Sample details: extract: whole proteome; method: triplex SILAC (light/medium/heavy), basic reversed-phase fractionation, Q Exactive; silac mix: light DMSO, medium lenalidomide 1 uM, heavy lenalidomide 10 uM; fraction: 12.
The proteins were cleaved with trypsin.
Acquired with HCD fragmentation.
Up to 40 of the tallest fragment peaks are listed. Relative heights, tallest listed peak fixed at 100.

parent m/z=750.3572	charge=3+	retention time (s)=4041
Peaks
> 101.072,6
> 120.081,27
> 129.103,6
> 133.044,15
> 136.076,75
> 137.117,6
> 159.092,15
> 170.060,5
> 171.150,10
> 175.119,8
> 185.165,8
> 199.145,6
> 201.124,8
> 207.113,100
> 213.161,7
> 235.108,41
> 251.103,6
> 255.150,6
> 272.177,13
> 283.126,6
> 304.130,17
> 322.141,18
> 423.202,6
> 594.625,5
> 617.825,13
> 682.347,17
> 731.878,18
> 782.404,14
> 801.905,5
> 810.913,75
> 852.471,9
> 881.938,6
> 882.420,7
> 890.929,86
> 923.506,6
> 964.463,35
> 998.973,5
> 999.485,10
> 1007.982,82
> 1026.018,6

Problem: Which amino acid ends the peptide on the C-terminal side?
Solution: Arginine, i.e. R.

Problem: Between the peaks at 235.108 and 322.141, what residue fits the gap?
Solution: The two peaks differ by 87.033; this matches serine (S), residue mass 87.032.

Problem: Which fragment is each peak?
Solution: 175.119 [y1 +R], 617.825 [y10²⁺], 682.347 [y11²⁺ +E], 731.878 [y12²⁺ +V], 782.404 [y13²⁺ +T], 810.913 [y14²⁺ +G], 890.929 [y15²⁺ +C[Carbamidomethyl]], 964.463 [y16²⁺ +F], 1007.982 [y17²⁺ +S], 235.108 [b2 +AY], 322.141 [b3 +S], 852.471 [y7-NH3], 923.506 [y8-NH3], 801.905 [y14-H2O²⁺], 882.420 [y15-NH3²⁺], 998.973 [y17-H2O²⁺], 304.130 [b3-H2O], 207.113 [a2], 171.150 [internal VV-CO], 199.145 [internal VV], 201.124 [internal TV], 251.103 [internal YS], 120.081 [immonium F], 133.044 [immonium C(cam)], 136.076 [immonium Y]

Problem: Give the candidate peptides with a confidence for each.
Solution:
  AYSFC[Carbamidomethyl]GTVEYMAPEVVNRR, probability 99%

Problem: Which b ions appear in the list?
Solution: b2 and b3.

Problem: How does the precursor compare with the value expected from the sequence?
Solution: We calculate m/z 750.3541, so the error is +4.1 ppm.

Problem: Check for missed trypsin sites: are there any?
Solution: 1, located after R18.

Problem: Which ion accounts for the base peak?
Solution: The signal at m/z 207.113 is annotated a2: the first 2 residues (AY), charge 1+, minus CO.